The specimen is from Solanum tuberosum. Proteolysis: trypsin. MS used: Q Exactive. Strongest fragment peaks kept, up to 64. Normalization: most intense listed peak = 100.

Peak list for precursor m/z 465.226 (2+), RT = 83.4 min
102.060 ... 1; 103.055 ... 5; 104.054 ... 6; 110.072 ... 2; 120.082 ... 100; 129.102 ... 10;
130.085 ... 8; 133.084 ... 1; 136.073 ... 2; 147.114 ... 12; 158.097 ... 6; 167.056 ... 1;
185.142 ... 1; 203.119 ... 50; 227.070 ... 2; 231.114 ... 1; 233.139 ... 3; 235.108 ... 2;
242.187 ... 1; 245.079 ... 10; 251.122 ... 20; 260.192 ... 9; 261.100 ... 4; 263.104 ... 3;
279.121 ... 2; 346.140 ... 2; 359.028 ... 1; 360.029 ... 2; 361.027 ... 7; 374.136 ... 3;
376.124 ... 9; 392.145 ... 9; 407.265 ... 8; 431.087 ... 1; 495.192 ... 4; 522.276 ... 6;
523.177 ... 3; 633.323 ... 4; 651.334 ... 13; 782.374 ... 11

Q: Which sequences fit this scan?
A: FMEDFLK (confidence 0.98)

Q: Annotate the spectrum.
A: y1 (147.114), y2 (260.192), y3 (407.265), y5 (651.334), y6 (782.374), b2 (279.121), b4 (523.177), y1-H2O (129.102), y1-NH3 (130.085), y2-H2O (242.187), y5-H2O (633.323), a2 (251.122), a4 (495.192), int(DF-CO) (235.108), int(ED) (245.079), int(DF) (263.104), int(EDF-H2O) (374.136), int(EDF) (392.145), immonium M (104.054), immonium F (120.082)

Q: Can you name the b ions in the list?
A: b2 and b4.

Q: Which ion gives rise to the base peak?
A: For m/z 120.082, the assignment is immonium F: the immonium ion of phenylalanine.

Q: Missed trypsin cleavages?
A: No site was missed.

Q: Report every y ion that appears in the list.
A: y1, y2, y3, y5 and y6.